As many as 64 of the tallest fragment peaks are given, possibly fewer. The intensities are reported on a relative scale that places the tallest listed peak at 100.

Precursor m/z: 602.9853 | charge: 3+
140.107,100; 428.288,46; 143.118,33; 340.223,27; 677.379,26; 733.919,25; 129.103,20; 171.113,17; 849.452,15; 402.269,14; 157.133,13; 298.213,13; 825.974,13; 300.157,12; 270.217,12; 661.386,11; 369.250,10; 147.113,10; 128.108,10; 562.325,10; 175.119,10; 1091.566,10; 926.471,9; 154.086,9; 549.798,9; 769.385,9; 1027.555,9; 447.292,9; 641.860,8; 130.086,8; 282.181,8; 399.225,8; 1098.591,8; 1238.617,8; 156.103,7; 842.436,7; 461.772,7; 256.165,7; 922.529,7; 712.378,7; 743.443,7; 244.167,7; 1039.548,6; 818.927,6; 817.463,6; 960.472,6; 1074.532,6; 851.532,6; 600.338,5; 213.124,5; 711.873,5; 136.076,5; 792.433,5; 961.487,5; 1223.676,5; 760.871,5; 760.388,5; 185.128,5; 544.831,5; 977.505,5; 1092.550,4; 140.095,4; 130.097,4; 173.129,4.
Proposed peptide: GLVDK[Propionyl]FNQGMVDTAKK (very likely, 90%)
Calculated monoisotopic mass: 1805.9346 Da | Cleavages seen: 12 of 15 | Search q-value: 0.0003 | Species: Homo sapiens | Observed mass: 1805.934 Da | Stretches of unproven order: G1-L2, T13-K15
Fragment ions: 147.113 = y1 | 447.292 = y4 | 562.325 = y5 | 661.386 = y6 | 792.433 = y7 | 849.452 = y8 | 977.505 = y9 | 1091.566 = y10 | 1238.617 = y11 | 711.873 = y12^2 | 769.385 = y13^2 | 818.927 = y14^2 | 171.113 = b2 | 129.103 = y1-H2O | 130.086 = y1-NH3 | 960.472 = y9-NH3 | 1074.532 = y10-NH3 | 760.388 = y13-H2O^2 | 760.871 = y13-NH3^2 | 143.118 = a2 | 399.225 = internal-VDK[Propionyl] | 712.378 = y12^2+i

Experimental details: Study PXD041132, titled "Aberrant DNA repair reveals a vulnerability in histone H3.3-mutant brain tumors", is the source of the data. Source species: Homo sapiens. Recorded for this sample: strain: U2OS; material: cells (histone gel bands from total extract). Protein cleavage by trypsin. Run on Q Exactive HF, fragmented with HCD.